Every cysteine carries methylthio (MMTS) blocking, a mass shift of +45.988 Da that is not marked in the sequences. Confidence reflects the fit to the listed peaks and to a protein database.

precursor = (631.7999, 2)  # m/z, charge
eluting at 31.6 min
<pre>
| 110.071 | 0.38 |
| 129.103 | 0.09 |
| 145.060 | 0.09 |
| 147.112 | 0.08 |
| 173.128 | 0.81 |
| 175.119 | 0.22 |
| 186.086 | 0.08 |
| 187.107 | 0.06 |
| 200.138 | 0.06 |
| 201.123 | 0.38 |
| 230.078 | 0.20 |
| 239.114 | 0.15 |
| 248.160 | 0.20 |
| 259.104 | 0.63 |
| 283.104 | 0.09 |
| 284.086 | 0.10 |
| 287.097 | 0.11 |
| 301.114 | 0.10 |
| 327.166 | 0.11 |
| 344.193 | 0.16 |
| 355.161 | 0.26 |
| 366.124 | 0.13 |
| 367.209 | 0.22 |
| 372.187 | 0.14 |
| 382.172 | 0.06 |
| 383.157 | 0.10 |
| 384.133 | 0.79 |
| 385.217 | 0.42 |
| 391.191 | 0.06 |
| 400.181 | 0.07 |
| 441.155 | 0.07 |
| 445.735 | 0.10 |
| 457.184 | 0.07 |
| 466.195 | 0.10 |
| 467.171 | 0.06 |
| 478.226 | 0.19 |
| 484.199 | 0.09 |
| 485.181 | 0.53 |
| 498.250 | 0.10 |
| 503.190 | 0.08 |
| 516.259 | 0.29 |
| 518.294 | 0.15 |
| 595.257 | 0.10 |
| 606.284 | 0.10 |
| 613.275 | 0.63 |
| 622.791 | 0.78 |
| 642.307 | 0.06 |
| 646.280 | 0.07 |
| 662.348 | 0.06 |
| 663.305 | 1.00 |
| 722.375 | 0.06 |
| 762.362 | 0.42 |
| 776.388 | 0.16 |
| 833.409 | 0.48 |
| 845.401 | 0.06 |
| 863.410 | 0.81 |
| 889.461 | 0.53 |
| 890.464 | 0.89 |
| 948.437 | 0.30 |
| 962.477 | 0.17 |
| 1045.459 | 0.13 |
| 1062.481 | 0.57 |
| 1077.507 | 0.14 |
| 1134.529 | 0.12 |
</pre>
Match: SLNDGLGQSSER
Confidence: 0.99
Mods: none
Molecular formula: C49H83N17O22
Monoisotopic mass: 1261.5899 Da
Matched intensity: 34%
Cleavages seen: 9 of 11
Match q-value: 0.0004
Precursor neutral mass: 1261.585 Da
Residues whose order the peaks leave open: S1-L2, S10-E11
Fragment ions: 175.119: y1, 391.191: y3, 478.226: y4, 606.284: y5, 663.305: y6, 776.388: y7, 833.409: y8, 948.437: y9, 1062.481: y10, 201.123: b2, 646.280: y6-NH3, 1045.459: y10-NH3, 173.128: a2, 622.791: precursor-H2O²⁺, 287.097: NDG internal, 400.181: LNDG internal

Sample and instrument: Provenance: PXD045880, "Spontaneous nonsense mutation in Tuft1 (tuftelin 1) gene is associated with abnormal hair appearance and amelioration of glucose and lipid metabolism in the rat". The sample was taken from Rattus norvegicus. The sample: strain: BXH6 recombinant inbred; material: liver; genotype: wild type. Proteins were proteolysed with trypsin. The spectra come from Orbitrap Exploris 480, and fragmentation was by HCD.